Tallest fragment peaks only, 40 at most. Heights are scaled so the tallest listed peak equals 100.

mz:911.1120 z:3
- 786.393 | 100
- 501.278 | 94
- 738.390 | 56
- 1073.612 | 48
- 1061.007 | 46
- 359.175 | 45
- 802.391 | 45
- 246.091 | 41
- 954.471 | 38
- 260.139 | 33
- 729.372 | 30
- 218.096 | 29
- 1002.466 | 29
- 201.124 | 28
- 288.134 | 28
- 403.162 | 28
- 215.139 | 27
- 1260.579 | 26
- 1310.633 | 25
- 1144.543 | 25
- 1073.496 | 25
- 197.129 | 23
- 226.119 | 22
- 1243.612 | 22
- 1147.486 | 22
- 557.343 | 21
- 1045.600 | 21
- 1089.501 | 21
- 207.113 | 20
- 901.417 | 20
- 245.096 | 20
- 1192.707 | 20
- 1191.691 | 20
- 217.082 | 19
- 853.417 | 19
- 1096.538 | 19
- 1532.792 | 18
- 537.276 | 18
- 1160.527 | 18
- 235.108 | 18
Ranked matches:
#1 NMITGAAQM[Oxidation]DGGILVVAATDGPMPQTR, probability 90%
PTMs: oxidation on M9; Elemental formula: C113H191N33O39S3; Calculated monoisotopic mass: 2730.3139 Da; Precursor error: +0.1 ppm; Intensity explained: 38%; Bond coverage: 10 of 26; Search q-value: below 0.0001; Protein: Elongation factor Tu (tuf, B6ENS0); Residues: 91-117; Organism: Aliivibrio salmonicida; Precursor neutral mass: 2730.314 Da; Residues the ladder does not order: N1-M2, T4-V15, P22-M23, P24-R27
Explained peaks: 218.096 is a2, 246.091 is b2, 359.175 is b3, 501.278 is y4, 729.372 is y6, 786.393 is y7, 901.417 is y8, 1002.466 is y9, 1073.496 is y10, 1144.543 is y11, 1243.612 is y12

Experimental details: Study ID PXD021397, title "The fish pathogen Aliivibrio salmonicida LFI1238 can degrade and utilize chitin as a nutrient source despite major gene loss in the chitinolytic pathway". The sample originates from Aliivibrio salmonicida LFI1238. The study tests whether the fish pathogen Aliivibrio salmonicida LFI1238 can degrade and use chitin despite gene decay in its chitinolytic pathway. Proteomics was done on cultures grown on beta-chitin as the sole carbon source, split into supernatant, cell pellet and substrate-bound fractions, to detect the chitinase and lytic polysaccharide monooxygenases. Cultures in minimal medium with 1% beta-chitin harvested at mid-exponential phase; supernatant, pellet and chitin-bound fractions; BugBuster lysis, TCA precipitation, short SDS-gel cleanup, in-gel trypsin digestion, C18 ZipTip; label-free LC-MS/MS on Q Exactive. Recorded for this sample: strain: LFI1238; medium: minimal medium with 1% beta-chitin as sole carbon source; time: mid-exponential phase. Cleaved with trypsin. Instrument: Q Exactive; fragmentation: HCD.